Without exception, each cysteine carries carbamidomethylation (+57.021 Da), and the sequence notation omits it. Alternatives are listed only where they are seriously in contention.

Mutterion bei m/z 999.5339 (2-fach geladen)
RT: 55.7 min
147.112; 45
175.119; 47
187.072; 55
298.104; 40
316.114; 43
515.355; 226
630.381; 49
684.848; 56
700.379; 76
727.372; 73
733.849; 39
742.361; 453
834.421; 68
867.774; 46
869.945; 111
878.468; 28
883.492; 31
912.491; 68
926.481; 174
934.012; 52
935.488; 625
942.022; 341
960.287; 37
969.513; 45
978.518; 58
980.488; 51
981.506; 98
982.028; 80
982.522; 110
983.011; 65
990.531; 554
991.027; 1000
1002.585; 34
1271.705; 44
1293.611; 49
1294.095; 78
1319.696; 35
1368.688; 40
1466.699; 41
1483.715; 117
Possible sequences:
- DRVQVERDGLAEDLAALK: 0.90
PTMs: none
Molecular formula: C84H144N26O30
Precursor mass error: -0.5 ppm
Precursor neutral mass: 1997.053 Da
Peak annotations: {"147.112": "y1", "515.355": "y5", "630.381": "y6", "1271.705": "y12", "942.022": "y17^2", "727.372": "b6", "1368.688": "b12", "684.848": "b12^2", "1483.715": "b13", "742.361": "b13^2", "834.421": "b15^2", "869.945": "b16^2", "926.481": "b17^2", "980.488": "b8-18", "1466.699": "b13-17", "733.849": "b13-17^2", "990.531": "precursor-18^2", "991.027": "precursor-17^2", "298.104": "internal-AED-18", "316.114": "internal-AED"}

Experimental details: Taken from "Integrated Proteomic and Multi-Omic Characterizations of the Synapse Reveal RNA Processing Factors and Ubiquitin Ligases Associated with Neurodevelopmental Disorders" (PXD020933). Organisms in this study: Homo sapiens and Mus musculus. Sample details: strain: hiPSC-derived induced neurons; material: induced neurons; time: 3 weeks; extract: postsynaptic density fraction. For digestion, trypsin was used. MS2 spectra: HCD, acquired on Q Exactive.